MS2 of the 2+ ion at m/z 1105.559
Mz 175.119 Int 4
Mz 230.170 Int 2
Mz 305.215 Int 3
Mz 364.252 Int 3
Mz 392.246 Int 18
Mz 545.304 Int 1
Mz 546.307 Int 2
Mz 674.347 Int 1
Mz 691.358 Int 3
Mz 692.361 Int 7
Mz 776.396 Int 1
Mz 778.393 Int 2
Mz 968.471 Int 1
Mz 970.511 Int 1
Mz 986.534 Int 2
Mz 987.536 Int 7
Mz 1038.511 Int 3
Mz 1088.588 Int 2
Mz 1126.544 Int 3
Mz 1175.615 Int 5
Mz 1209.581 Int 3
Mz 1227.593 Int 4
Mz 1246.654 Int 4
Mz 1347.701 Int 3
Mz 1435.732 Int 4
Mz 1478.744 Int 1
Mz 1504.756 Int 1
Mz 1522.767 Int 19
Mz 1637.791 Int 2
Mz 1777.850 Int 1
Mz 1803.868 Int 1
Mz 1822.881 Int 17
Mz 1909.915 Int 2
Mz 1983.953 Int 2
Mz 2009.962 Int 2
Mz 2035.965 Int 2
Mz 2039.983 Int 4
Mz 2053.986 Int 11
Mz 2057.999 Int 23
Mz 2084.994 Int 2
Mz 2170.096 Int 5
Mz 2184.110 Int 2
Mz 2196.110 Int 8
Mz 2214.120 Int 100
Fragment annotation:
y1 175.119
y4 545.304
y5 674.347
b1 392.246
b4 691.358
b5 778.393
b12 1435.732
a1 364.252
whole tag 305.215
Suggested sequence: (+304.21)-SPSDSSTASTPITEQIER
How sure: probable
Mods: a TMTpro tag on the N-terminus
Chemical formula: C85[13C]7H153N23[15N]2O37
Calculated mass: 2209.1035 Da
Backbone bonds with an ion: 7 of 17
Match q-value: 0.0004
Source protein: Drebrin (Dbn1, Q07266)
Protein positions: 383-400

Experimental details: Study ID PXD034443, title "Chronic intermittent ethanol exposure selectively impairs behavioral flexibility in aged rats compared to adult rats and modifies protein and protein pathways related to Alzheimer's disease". The sample comes from Rattus norvegicus. Recorded for this sample: material: hippocampus; time: young adult (8 weeks old at start); tmt mix: ethanol gavage and water gavage rats; fraction: 9. Proteolysis was carried out with trypsin. What were the spectra measured on? Q Exactive HF.